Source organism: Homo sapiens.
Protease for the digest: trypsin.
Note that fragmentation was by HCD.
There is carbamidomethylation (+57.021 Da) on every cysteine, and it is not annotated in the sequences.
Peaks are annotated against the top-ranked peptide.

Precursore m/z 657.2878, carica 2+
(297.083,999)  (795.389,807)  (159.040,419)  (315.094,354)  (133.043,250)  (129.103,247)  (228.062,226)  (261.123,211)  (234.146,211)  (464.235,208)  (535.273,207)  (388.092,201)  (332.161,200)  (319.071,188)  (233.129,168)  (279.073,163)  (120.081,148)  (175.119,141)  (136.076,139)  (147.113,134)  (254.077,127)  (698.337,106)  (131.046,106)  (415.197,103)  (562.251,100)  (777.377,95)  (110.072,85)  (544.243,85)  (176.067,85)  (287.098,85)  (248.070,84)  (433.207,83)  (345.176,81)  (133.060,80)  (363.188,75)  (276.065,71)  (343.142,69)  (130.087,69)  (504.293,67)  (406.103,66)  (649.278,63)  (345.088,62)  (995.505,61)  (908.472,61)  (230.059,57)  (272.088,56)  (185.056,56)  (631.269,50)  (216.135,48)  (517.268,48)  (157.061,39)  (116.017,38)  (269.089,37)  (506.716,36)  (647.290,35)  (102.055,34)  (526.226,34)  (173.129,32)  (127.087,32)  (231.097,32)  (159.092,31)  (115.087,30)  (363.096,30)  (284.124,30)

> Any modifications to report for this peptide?
Yep: carbamylation on the N-terminus.

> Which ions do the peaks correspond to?
147.113 y1, 234.146 y2, 363.188 y3, 464.235 y4, 535.273 y5, 698.337 y6, 795.389 y7, 908.472 y8, 995.505 y9, 159.040 b1, 319.071 b2, 406.103 b3, 129.103 y1-H2O, 130.087 y1-NH3, 216.135 y2-H2O, 345.176 y3-H2O, 777.377 y7-H2O, 388.092 b3-H2O, 131.046 a1, 332.161 PYA internal, 433.207 PYAT internal, 562.251 PYATE internal, 102.055 imm E, 133.043 imm C(cam), 136.076 imm Y

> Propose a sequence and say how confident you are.
  (carb)-DCSLPYATESK | confident

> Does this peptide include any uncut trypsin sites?
No missed cleavages.

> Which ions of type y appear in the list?
y1, y2, y3, y4, y5, y6, y7, y8 and y9.